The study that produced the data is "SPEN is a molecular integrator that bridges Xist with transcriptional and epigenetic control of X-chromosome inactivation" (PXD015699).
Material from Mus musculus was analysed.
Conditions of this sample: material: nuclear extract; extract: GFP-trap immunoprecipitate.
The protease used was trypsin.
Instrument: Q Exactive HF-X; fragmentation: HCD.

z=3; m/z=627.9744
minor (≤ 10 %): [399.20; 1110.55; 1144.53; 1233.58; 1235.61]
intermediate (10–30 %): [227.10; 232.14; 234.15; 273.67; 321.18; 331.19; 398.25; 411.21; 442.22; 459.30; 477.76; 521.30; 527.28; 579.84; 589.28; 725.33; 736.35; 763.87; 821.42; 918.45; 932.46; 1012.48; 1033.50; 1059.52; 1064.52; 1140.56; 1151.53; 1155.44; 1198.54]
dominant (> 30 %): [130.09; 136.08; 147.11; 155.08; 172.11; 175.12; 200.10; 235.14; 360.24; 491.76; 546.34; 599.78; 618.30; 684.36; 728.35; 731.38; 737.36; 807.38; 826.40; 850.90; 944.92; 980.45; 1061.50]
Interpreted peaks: 147.11 y1+, 234.15 y2+, 321.18 y3+, 521.30 y5+, 684.36 y6+, 821.42 y7+, 411.21 y7++, 1151.53 y10+, 618.30 b5+, 731.38 b6+, 932.46 b8+, 1061.50 b9+, 599.78 b10++, 130.09 y1-NH3+, 1033.50 a9+, 136.08 imm(Y)
Best match: NREFALSNEHYSLSSK
Chance of being right: 99%
Mods: none
Calculated mass: 1880.9017 Da
Explained intensity: 37%
Bond coverage: 9 of 15
Precursor neutral mass: 1880.901 Da